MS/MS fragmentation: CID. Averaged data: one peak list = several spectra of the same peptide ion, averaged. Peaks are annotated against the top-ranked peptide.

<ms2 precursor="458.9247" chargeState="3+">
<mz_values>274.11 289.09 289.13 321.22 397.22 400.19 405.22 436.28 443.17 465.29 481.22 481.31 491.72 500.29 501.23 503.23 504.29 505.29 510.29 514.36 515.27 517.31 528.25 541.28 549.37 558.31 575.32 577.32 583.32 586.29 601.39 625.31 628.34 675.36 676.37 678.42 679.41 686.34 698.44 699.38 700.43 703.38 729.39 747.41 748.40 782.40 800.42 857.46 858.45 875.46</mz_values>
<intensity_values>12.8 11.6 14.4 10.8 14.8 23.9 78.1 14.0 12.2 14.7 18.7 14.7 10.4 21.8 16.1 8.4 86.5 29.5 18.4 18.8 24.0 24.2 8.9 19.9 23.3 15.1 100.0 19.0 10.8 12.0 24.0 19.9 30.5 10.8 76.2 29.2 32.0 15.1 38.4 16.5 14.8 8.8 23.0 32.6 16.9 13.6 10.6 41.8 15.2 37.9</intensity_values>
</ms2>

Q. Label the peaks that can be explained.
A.
405.22 → y3 +VMR
504.29 → y4 +V
575.32 → y5 +A
676.37 → y6 +T
747.41 → y7 +A
875.46 → y8 +Q
500.29 → b4
628.34 → b5 +Q
699.38 → b6 +A
800.42 → b7 +T
289.13 → y2-NH3
729.39 → y7-H2O
857.46 → y8-H2O
858.45 → y8-NH3
782.40 → b7-H2O
289.09 → internal C(+57.02)Q
515.27 → internal LLC(+57.02)Q
505.29 → y4 isotope

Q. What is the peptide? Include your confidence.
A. LLLC(+57.02)QATAVVMR, firm